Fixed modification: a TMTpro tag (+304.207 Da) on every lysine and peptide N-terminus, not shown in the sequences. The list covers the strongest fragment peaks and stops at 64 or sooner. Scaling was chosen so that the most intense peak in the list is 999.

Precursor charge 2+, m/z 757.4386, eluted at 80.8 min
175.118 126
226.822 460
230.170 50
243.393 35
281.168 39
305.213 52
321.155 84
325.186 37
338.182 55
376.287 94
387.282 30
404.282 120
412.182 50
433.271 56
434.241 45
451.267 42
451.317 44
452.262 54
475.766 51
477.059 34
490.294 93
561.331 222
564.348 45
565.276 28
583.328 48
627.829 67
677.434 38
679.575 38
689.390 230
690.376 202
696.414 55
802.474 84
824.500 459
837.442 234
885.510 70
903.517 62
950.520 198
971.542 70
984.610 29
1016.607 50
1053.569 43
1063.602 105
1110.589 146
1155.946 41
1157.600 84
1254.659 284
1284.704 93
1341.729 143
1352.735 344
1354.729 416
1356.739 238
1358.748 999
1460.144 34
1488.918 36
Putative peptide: VGNDFIIIYR (prob. 0.99)
Modified residues: only the fixed ones | Formula: C65[13C]7H113N15[15N]2O18 | Calculated monoisotopic mass: 1512.8625 Da | Bond coverage: 8 of 9 | Residues whose order the peaks leave open: N3-D4
Peak annotations: y1 175.118; cleaved tag 305.213; y2-NH3 321.155; y2 338.182; a1 376.287; b1 404.282; y3-NH3 434.241; y3 451.267; y4 564.348; y5 677.434; b4 690.376; y6 824.500; b5 837.442; b6 950.520; y8 1053.569; b7 1063.602; y9 1110.589
Probable co-eluting peptide: QGAQLTLPGEQFLTHAVR/3 at m/z 757.42, with b2 490.294; b3 561.331; y5 583.328; b4 689.390; y6 696.414; b5 802.474; b6 903.517; y8 971.542; b7 1016.607; y10 1157.600; y11 1254.659

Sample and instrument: Digested with trypsin. Data acquired on Orbitrap Fusion Lumos.